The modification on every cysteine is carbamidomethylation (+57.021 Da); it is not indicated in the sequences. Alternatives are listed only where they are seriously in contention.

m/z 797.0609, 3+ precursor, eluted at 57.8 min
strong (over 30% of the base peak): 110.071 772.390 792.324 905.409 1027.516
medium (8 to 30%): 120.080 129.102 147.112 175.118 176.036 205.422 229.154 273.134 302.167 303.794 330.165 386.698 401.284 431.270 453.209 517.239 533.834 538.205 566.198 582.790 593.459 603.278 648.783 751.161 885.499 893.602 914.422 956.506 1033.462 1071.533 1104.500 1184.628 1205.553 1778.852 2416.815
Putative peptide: HYTENFIQATLDAIPEDQRK
P(correct): 0.99
Modifications: none
Elemental formula: C105H161N29O35
Calculated mass: 2388.1710 Da
Precursor mass error: -4.2 ppm
Explained intensity: 60%
Cleavages seen: 10 of 19
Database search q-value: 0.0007
Peptide ends: one end was not made by the enzyme
Peak labels:
772.390: y6
905.409: b7
110.071: Imm-H
792.324: b6
1071.533: y9
120.080: Imm-F
431.270: y3
603.278: b10²⁺
386.698: y6²⁺
1205.553: b10
1033.462: b8
147.112: y1
1104.500: b9
956.506: y8
273.134: a2
129.102: y1-H2O
330.165: TLD internal
1184.628: y10
517.239: b8²⁺
453.209: b7²⁺

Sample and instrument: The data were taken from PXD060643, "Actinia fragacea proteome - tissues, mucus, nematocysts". The sample derives from Actinia fragacea. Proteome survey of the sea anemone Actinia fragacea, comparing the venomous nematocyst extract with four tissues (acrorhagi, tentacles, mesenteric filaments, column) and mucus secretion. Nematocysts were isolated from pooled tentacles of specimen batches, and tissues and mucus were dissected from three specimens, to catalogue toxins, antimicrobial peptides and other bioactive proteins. The sample: extract: SDT buffer protein extract, trypsin digest. The enzyme used for digestion was trypsin. Source instrument: Q Exactive HF.